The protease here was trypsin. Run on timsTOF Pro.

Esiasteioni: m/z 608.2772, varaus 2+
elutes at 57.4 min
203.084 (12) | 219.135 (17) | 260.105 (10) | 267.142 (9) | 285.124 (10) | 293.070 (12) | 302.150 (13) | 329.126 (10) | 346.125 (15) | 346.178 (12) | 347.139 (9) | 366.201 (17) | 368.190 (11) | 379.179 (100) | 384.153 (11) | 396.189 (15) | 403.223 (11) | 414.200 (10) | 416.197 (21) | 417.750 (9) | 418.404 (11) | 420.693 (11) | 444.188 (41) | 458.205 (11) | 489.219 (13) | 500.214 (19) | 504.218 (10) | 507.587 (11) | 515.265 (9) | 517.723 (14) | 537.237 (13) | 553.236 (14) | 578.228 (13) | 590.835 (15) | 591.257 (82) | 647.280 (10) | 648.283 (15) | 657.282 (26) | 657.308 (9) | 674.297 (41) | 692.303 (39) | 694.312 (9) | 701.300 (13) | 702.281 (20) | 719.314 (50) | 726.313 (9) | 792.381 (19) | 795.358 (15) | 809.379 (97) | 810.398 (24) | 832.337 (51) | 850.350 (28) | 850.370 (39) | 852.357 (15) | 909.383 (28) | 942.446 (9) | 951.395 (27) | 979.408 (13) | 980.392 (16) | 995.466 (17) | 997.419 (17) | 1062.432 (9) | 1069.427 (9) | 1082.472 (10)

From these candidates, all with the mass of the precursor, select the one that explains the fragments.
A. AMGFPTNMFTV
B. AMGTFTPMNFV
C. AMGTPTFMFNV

Candidate A, AMGFPTNMFTV. b and y ions with a match: 9 for A, 3 for B and 4 for C.

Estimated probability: 99%
Identified fragments: 203.084 is b2, 219.135 is y2, 260.105 is b3, 302.150 is internal GFP, 329.126 is internal TNM-H2O, 347.139 is internal TNM, 366.201 is y3, 444.188 is internal PTNM, 504.218 is b5, 591.257 is internal PTNMF, 692.303 is internal PTNMFT, 694.312 is y6-H2O, 701.300 is b7-H2O, 702.281 is b7-NH3, 719.314 is b7, 809.379 is y7, 832.337 is b8-H2O, 850.350 is b8, 979.408 is b9-H2O, 980.392 is b9-NH3, 995.466 is y9-H2O, 997.419 is b9